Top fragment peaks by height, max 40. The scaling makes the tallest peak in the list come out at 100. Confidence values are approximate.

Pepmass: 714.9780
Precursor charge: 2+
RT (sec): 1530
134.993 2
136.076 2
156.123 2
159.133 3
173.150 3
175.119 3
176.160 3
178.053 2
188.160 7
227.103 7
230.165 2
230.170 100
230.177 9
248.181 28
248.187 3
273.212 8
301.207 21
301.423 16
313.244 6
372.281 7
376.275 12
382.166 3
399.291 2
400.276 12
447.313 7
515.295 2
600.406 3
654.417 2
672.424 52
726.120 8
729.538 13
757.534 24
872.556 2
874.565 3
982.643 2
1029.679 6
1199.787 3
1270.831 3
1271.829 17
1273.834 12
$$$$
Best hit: (tmt)-AVK(tmt)PQAK(tmt) (very likely)
Modified residues: a TMT 6/10/11-plex tag on the N-terminus, a TMT 6/10/11-plex tag on K3 and a TMT 6/10/11-plex tag on K7; Formula: C57[13C]12H120N13[15N]3O15; Theoretical neutral mass: 1427.9433 Da; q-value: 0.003; Protein match: EG331392 protein (Gm5124, B2RQA0); Residues: 153-159; Taxon: Mus musculus; Order taken from the database: P4-Q5
Annotated peaks: 376.28 y1 +K(tmt) | 447.31 y2 +A | 672.42 y4 +PQ | 1029.68 y5 +K(tmt) | 301.21 b1 +(tmt)-A | 400.28 b2 +V | 757.53 b3 +K(tmt) | 982.64 b5 +PQ | 654.42 y4-H2O | 273.21 a1 | 372.28 a2 | 729.54 a3 | 230.17 intact tag

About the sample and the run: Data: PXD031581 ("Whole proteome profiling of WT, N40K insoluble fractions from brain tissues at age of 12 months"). Material from Mus musculus was analysed. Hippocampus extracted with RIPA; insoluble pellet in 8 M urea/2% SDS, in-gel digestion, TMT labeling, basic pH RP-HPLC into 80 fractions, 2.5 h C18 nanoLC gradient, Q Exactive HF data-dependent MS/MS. Recorded for this sample: run type: fraction series; material: hippocampus; time: 12 months of age; extract: RIPA-insoluble fraction (8 M urea, 2% SDS); tmt mix: wild type and N40K transgenic; fraction: 28. Digestion: trypsin. Run on Q Exactive HF, fragmented with HCD.